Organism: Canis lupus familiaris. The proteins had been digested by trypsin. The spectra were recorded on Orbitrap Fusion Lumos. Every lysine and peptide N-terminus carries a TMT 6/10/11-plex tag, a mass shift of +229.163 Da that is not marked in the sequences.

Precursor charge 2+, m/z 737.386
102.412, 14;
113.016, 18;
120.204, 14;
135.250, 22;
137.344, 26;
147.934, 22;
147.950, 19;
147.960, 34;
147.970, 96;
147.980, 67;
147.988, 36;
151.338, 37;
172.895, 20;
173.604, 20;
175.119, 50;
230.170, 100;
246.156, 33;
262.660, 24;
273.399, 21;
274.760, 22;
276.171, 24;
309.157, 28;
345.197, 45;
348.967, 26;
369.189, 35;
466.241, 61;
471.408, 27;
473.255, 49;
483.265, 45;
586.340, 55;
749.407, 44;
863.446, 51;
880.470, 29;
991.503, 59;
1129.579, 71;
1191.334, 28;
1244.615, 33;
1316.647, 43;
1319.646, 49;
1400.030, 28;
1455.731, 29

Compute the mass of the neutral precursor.
By the relation M = (m/z − 1.00728) × 2, M is 1472.757 Da.

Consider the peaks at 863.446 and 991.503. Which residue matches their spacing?
The residue mass of glutamine (Q) is 128.059, which matches the gap of 128.057.

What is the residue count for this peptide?
10 residues in total.

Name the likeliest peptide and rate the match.
#1 DQLYNQPPNR - 99%

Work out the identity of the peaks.
230.170,whole tag
1129.579,y9
466.241,y4-NH3
991.503,b6
586.340,b3
863.446,b5
175.119,y1
473.255,b2
345.197,b1
483.265,y4
749.407,b4
369.189,y3-NH3
309.157,int PPN